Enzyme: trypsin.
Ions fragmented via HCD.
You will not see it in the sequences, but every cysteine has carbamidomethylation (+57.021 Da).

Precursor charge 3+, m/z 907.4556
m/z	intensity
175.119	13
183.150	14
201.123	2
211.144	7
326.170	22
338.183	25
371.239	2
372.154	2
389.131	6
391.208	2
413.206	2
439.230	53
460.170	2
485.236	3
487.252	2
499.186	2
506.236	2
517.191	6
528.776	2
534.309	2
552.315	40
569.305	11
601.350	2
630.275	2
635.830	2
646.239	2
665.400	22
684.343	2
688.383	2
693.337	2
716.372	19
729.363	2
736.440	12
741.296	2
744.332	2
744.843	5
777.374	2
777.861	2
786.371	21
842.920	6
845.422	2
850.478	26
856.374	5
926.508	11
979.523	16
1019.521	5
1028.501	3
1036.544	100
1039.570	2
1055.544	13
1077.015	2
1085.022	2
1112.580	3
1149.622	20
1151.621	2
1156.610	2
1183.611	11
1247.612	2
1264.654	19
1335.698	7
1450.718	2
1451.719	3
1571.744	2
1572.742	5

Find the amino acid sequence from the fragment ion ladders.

Converting the precursor at m/z 907.4556 (3+) to neutral mass gives 2719.345 Da.

y ladder, starting at 19.018 for water plus a proton, read from the C-terminus:
y1 175.119: +156.101 = R
y2 338.183: +163.064 = Y
y3 439.230: +101.047 = T
y4 552.315: +113.085 = L/I
y5 665.400: +113.085 = L/I
y6 736.440: +71.040 = A
y7 850.478: +114.038 = N
y8 979.523: +129.045 = E
y9 1036.544: +57.021 = G
y10 1149.622: +113.078 = L/I
y11 1264.654: +115.032 = D
y12 1335.698: +71.044 = A
y13 1450.718: +115.020 = D
From the last y ion to the intact peptide (MH+): 1269.63 = an unread stretch

In the b series, reading runs from the N-terminus and begins at a proton (1.007):
b2 211.144: +210.137 = perhaps L/I + P (order unknown)
b3 326.170: +115.026 = D
b4 413.206: +87.036 = S
b5 569.305: +156.099 = R
b6 716.372: +147.067 = F
b8 926.508: +210.136 = perhaps L/I + P (order unknown)
b9 1055.544: +129.036 = E
b10 1112.580: +57.036 = G
b11 1183.611: +71.031 = A
b? 1571.744: +388.133 = an unread stretch

Between the cleavages of b 1183.611 and y 1450.718, by the precursor mass: 87.03 = S

These singly charged ions give only part of the sequence: [210.137]DSRF[210.136]EGASDADLGENALLTYR. L stands for leucine or isoleucine, which have the same mass.

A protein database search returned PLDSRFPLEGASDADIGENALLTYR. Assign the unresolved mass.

PL accounts for the 210.137 gap (calc. 210.137).
PL accounts for the 210.136 gap (calc. 210.137).
Peptide mass: 2719.345 Da (calculated).

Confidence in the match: 0.99
Peaks accounted for: 175.12 y_1, 183.15 a_2, 211.14 b_2, 326.17 b_3, 338.18 y_2, 372.15 GENA internal, 389.13 SDAD internal, 391.21 SRF internal, 413.21 b_4, 439.23 y_3, 487.25 FPLE internal, 506.24 DSRF internal, 534.31 y_4-H2O, 552.32 y_4, 569.31 b_5, 635.83 b_12^2, 665.40 y_5, 688.38 a_6, 693.34 b_13^2, 716.37 b_6, 736.44 y_6, 777.37 b_15-H2O^2, 777.86 b_15-NH3^2, 786.37 b_15^2, 842.92 b_16^2, 850.48 y_7, 926.51 b_8, 979.52 y_8, 1019.52 y_9-NH3, 1036.54 y_9, 1055.54 b_9, 1085.02 b_21^2, 1112.58 b_10, 1149.62 y_10, 1183.61 b_11, 1264.65 y_11, 1335.70 y_12, 1450.72 y_13, 1451.72 y_13 iso1, 1571.74 b_15